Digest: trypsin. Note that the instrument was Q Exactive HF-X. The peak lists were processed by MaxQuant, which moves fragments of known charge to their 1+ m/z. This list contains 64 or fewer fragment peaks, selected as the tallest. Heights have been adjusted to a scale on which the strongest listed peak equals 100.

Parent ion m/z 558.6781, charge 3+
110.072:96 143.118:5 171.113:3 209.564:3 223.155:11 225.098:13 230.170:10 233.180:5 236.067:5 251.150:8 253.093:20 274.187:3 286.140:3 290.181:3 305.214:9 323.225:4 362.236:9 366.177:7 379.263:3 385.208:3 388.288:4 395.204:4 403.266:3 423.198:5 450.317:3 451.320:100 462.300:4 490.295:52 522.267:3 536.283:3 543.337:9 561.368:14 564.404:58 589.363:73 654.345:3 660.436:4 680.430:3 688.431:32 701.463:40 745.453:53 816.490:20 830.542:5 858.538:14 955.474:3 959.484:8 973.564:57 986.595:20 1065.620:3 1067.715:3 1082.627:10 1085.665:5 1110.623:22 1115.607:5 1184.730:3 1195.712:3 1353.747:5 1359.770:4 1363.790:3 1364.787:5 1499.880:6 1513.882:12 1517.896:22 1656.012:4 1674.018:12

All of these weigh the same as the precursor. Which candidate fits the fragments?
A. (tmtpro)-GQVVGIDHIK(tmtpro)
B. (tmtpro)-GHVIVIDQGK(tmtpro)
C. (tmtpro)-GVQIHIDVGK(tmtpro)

Chosen: A ((tmtpro)-GQVVGIDHIK(tmtpro)). Series b and y, matched ions: 16 for A, 3 for B and 5 for C.

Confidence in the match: 0.99
Fragment assignments: 451.320 [y1]; 564.404 [y2]; 701.463 [y3]; 816.490 [y4]; 986.595 [y6]; 1085.665 [y7]; 543.337 [y7++]; 1184.730 [y8]; 362.236 [b1]; 490.295 [b2]; 589.363 [b3]; 688.431 [b4]; 745.453 [b5]; 858.538 [b6]; 973.564 [b7]; 1110.623 [b8]; 462.300 [a2]; 561.368 [a3]; 660.436 [a4]; 830.542 [a6]; 1082.627 [a8]; 1674.018 [prec]; 143.118 [int GI-CO]; 171.113 [int GI]; 223.155 [int HI-CO]; 225.098 [int DH-CO]; 251.150 [int HI]; 253.093 [int DH]; 286.140 [int GID]; 366.177 [int IDH]; 385.208 [int VGID]; 423.198 [int GIDH]; 110.072 [immonium H]; 305.214 [whole tag]